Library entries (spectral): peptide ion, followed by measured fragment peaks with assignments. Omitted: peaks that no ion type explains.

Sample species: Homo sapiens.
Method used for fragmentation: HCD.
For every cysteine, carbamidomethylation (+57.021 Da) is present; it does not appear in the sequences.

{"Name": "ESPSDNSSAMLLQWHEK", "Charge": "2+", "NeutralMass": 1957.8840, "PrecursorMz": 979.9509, "mz": [110.072, 147.113, 157.098, 185.093, 199.072, 258.146, 267.109, 276.156, 282.109, 296.124, 300.120, 324.147, 413.215, 414.163, 453.190, 498.186, 501.196, 599.295, 612.230, 699.257, 700.247, 709.342, 710.330, 722.359, 727.354, 779.875, 840.440, 862.910, 863.404, 871.914, 915.433, 953.526, 970.943, 1084.568, 1155.600, 1242.633, 1329.667, 1443.712, 1558.742, 1645.764], "relInt": [7, 6, 11, 15, 6, 13, 14, 17, 22, 5, 39, 10, 58, 33, 8, 6, 18, 65, 10, 14, 7, 14, 20, 7, 49, 6, 57, 11, 33, 100, 6, 49, 16, 45, 37, 43, 31, 22, 10, 11], "ion": ["immonium H", "y1", "internal SP-CO", "internal SP", "b2-H2O", "y2-H2O", "internal HE", "y2", "internal PSD-H2O", "b3-H2O", "internal PSD", "internal WH", "y3", "internal PSDN", "internal WHE", "b5-H2O", "internal PSDNS", "y4", "b6-H2O", "b7-H2O", "b7-NH3", "y5-H2O", "y5-NH3", "y12²⁺", "y5", "y13²⁺", "y6", "y15-H2O²⁺", "y15-NH3²⁺", "y15²⁺", "y16²⁺", "y7", "precursor-H2O²⁺", "y8", "y9", "y10", "y11", "y12", "y13", "y14"]}
Posterior probability: 0.99